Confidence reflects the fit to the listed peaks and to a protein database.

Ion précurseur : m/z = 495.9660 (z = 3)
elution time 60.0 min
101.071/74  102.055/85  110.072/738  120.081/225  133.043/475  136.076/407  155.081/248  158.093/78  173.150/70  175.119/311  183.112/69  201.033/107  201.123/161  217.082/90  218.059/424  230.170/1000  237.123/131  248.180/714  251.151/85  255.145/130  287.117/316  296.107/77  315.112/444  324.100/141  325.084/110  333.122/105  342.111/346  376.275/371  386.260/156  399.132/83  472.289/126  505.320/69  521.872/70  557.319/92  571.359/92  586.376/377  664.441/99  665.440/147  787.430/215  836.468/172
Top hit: IK(+229.16)DISEVVTPR
P(correct): 0.85
Molecular formula: C63[13C]4H117N16[15N]O20; Calculated monoisotopic mass: 1484.8765 Da; Precursor error: -0.2 ppm; Intensity explained: 26%; Bond coverage: 5 of 10; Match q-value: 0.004; Source protein: Complement factor B (CFB, A0A8C0RS56); Species: Canis lupus; Precursor neutral mass: 1484.876 Da; Order not fixed by the main ion series: I1-D3, S5-E6, V8-P10
Marked peaks: 230.170 is cleaved tag; 586.376 is b(3); 175.119 is y(1); 787.430 is y(7); 255.145 is y(2)-NH3; 472.289 is y(4); 571.359 is y(5); 102.055 is Imm-E; 158.093 is y(1)-NH3

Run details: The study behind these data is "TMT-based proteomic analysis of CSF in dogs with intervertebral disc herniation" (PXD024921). Derived from Canis lupus familiaris. CSF proteins (35 µg) reduced, alkylated, acetone-precipitated, trypsin-digested, TMT 10-plex labelled with pooled internal standard (131); nano-LC on 50 cm PepMap C18, 120 min gradient, Q Exactive Plus positive DDA Top8. Proteolysis was carried out with trypsin. The data come from Q Exactive Plus.